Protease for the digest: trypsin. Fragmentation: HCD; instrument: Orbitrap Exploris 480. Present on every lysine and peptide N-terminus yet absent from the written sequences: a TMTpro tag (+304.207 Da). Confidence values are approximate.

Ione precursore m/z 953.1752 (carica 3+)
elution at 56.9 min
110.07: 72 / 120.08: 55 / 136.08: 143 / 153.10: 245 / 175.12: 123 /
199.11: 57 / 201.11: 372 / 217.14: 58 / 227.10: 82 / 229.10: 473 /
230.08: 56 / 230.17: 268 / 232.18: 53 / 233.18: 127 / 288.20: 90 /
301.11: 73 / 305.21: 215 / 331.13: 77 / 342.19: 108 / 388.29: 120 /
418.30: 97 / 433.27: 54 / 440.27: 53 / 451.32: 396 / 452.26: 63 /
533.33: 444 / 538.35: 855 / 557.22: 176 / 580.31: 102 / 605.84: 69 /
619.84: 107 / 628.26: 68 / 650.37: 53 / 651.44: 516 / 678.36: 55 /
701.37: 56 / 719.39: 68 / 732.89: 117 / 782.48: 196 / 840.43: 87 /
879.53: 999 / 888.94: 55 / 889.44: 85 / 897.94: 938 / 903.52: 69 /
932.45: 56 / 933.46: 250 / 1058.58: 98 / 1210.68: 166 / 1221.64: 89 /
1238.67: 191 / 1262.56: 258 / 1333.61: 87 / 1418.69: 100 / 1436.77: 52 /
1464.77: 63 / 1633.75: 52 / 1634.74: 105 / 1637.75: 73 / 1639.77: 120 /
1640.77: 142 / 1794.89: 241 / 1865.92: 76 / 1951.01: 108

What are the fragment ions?
451.32	y1
538.35	y2
651.44	y3
782.48	y4
879.53	y5
440.27	y5 2+
418.30	b1
533.33	b2
903.52	b5
452.26	b5 2+
1238.67	b8
619.84	b8 2+
1464.77	b10
732.89	b10 2+
840.43	b12 2+
1794.89	b13
897.94	b13 2+
1865.92	b14
933.46	b14 2+
1058.58	b7-NH3
1221.64	b8-NH3
888.94	b13-H2O 2+
889.44	b13-NH3 2+
1210.68	a8
1436.77	a10
199.11	PE-CO internal
201.11	PM-CO internal
227.10	PE internal
229.10	PM internal
230.08	ND internal
301.11	NDA internal
331.13	TND internal
342.19	IPM internal
557.22	PETND internal
628.26	PETNDA internal
136.08	Imm-Y
305.21	tag ion

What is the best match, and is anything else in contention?
LDVRDTAYPETNDAIPMISK
Confidence: secure, 99%

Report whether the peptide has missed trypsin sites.
The enzyme failed to cut after R4, giving a count of 1.

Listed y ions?
y1, y2, y3, y4 and y5.

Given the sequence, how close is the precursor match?
Calculation gives m/z 953.1802, hence an error of -5.3 ppm.